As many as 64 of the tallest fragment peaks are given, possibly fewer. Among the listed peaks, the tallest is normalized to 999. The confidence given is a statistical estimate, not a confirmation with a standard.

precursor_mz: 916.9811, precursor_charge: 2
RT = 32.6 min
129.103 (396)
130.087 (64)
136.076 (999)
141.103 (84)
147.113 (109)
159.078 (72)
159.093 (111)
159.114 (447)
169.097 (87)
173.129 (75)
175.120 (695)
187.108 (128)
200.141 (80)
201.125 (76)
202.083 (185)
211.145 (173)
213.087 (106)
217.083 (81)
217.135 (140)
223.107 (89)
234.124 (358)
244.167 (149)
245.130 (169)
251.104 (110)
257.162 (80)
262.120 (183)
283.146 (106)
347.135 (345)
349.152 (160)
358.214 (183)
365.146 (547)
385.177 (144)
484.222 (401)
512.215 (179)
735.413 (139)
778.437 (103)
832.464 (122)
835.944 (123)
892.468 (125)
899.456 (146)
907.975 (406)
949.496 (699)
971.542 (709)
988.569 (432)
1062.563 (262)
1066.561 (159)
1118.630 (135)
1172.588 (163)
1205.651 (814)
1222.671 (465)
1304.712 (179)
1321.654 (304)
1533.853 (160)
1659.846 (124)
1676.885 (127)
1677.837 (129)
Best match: YSNFVSFPLYLNGRR
Match confidence: 99%
Other possibilities: nothing close
Mods: none; Formula: C86H125N23O22; Explained intensity: 65%; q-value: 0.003; Source protein: Heat shock protein 75 kDa, mitochondrial (TRAP1, Q12931); Location: 277-291; Order taken from the database: Y1-S2, S6-F7, P8-L9, Y10-R14
Peak annotations: 175.12 (y1), 778.44 (y6), 988.57 (y8), 1222.67 (y10), 251.10 (b2), 365.15 (b3), 512.22 (b4), 971.54 (y8-NH3), 1205.65 (y10-NH3), 1304.71 (y11-NH3), 347.14 (b3-H2O), 223.11 (a2), 484.22 (a4), 907.98 (precursor-H2O 2+), 159.11 (int VS-CO), 169.10 (int VS-H2O), 187.11 (int VS), 202.08 (int SN), 211.15 (int PL), 217.14 (int FP-CO), 234.12 (int NF-CO), 245.13 (int FP), 262.12 (int NF), 349.15 (int SNF), 358.21 (int FPL), 136.08 (imm. Y)

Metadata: Species sampled: Homo sapiens. HEK293T cells transfected with TRAP1 constructs; mitochondrial lysate immunoprecipitation; SDS-PAGE (4-12%), in-gel trypsin digestion of two fractions; nanoLC (UltiMate 3000, PicoFrit, 3-36% acetonitrile gradient) on Q Exactive. Sample conditions: strain: HEK293T; material: mitochondrial lysate pull-down; treatment: bait: TRAP1 wild type. Protein cleavage by trypsin. Instrument = Q Exactive; fragmentation = HCD.